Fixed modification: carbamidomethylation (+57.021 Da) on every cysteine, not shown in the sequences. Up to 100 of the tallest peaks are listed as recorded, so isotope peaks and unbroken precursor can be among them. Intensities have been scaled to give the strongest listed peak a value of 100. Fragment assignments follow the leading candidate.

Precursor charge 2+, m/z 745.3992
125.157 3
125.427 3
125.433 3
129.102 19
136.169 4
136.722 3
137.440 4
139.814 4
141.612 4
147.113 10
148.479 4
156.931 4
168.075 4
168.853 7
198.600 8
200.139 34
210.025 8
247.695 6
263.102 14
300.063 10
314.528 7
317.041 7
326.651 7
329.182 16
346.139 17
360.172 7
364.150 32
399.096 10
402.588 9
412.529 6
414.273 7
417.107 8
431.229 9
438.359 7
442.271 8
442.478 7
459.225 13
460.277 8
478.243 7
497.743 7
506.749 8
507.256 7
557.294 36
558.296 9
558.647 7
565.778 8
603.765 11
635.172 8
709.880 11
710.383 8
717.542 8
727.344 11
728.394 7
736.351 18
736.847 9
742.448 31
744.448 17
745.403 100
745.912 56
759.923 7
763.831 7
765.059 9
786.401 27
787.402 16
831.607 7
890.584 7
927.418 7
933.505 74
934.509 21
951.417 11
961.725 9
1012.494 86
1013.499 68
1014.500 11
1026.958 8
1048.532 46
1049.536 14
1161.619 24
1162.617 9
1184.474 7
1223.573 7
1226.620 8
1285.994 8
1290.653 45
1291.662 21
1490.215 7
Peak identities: 147.11 y1 +K; 460.28 y4 +IAE; 933.51 y8; 1048.53 y9 +D; 1161.62 y10 +I; 1290.65 y11 +E; 709.88 y12++ +K; 200.14 b2 +AK; 329.18 b3 +E; 442.27 b4 +I; 557.29 b5 +D; 129.10 y1-H2O; 414.27 a4; 745.40 precursor++; 558.30 b5 isotope; 710.38 y12++ isotope; 745.91 precursor++ isotope; 934.51 y8 isotope; 1049.54 y9 isotope; 1162.62 y10 isotope; 1291.66 y11 isotope
Proposed sequence: AKEIDPYNVIAEK (confidence 99%)
Modifications: none
Intensity explained: 44%
Cleavages seen: 7 of 12
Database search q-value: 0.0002
Organism: Dehalococcoides mccartyi
Order taken from the database: P6-V9, I10-E12
Probable co-eluting peptide: FDTLPEPEAENVK (2+, m/z 744.87): 263.10 b2; 364.15 b3; 786.40 y7; 1012.49 y9; 1226.62 y11

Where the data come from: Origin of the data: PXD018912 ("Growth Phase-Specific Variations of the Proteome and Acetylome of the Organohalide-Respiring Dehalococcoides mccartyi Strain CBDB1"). Sample origin: Dehalococcoides mccartyi CBDB1. Digestion of the proteins employed trypsin.